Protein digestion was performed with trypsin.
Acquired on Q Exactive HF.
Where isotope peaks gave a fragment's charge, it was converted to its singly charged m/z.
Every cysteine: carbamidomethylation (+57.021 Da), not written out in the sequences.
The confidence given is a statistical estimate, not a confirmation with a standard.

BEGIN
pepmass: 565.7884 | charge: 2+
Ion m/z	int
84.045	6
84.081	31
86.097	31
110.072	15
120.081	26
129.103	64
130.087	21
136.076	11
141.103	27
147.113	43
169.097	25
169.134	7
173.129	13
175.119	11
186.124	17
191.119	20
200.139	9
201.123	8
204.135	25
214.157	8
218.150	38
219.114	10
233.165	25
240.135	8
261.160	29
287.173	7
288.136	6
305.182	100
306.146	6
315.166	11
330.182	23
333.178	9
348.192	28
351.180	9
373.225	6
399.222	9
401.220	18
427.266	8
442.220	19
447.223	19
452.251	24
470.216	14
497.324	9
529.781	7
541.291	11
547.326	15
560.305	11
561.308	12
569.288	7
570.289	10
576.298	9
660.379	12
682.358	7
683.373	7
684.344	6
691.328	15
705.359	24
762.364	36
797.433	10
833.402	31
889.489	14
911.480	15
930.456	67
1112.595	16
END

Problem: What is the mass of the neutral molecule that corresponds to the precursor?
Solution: By the relation M = (m/z − 1.00728) × 2, M is 1129.562 Da.

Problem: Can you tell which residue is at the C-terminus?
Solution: Lysine (K).

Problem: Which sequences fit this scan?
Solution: LSPAADASEAAK (prob. 99%)

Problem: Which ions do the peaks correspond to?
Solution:
84.045 imm(E-18)
84.081 imm(K-17)
86.097 imm(L/I)
129.103 y1-18
130.087 y1-17
147.113 y1
173.129 a2
200.139 y2-18
201.123 b2
218.150 y2
240.135 int(PAA)
576.298 y6
691.328 y7
762.364 y8
833.402 y9
930.456 y10

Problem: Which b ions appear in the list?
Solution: b2.

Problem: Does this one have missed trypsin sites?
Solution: Count: 0.

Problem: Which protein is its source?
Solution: GrpE protein homolog (BJF96_g454, A0A2J8EMD9), residues 154 to 165.

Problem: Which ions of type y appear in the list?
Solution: y1, y2, y6, y7, y8, y9 and y10.